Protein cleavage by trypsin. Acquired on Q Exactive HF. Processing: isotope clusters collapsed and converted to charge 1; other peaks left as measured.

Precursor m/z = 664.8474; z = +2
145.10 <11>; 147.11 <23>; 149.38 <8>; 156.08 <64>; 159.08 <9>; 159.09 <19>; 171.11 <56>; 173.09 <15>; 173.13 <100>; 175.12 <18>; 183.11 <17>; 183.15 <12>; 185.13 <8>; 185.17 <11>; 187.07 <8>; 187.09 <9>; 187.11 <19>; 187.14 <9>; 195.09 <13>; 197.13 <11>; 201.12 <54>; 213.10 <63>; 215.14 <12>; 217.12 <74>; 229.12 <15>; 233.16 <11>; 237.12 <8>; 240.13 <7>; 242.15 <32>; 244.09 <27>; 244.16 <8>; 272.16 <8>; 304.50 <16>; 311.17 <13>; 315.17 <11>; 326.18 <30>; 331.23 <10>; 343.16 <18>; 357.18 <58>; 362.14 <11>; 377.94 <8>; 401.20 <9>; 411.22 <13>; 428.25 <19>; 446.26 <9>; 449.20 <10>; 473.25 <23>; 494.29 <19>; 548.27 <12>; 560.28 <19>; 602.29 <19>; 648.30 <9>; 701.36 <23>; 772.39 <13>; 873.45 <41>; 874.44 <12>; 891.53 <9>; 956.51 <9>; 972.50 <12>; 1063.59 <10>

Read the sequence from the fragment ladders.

The precursor is at m/z 664.8474, its charge is 2+, and its neutral mass is 1327.680 Da.

y ladder, read from the C-terminal end, beginning with water plus a proton (19.018):
y1 156.08: +137.06 = H
y2 213.10: +57.02 = G
y3 326.18: +113.08 = L/I
y4 473.25: +147.07 = F
y5 602.29: +129.04 = E
y6 701.36: +99.07 = V
y7 772.39: +71.03 = A
y8 873.45: +101.06 = T
Beyond the last y ion, up to the whole peptide (MH+): 455.24 = a stretch of undetermined residues

b series | from N-terminus | start H+ (1.007):
b2 171.11: +170.10 = a mass that would fit A + V, or G + L/I
b3 242.15: +71.04 = A
b4 357.18: +115.03 = D

Joining the ladders at b 357.18 and y 873.45: 99.06 = V

These singly charged ions give only part of the sequence: [170.10 Da]ADVTAVEFLGH. L stands for leucine or isoleucine, which have the same mass.

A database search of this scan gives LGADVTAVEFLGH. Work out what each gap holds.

170.10 = LG (calculated 170.106)
Total: 1327.677 Da calculated, 1327.680 Da from the precursor.

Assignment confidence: very high, 99%
Peak annotations: [(156.08, "y1"), (213.10, "y2"), (326.18, "y3"), (473.25, "y4"), (602.29, "y5"), (701.36, "y6"), (772.39, "y7"), (873.45, "y8"), (171.11, "b2"), (242.15, "b3"), (357.18, "b4"), (195.09, "y2-18"), (244.09, "int(GAD)"), (272.16, "int(VTA)"), (343.16, "int(GADV)"), (401.20, "int(TAVE)")]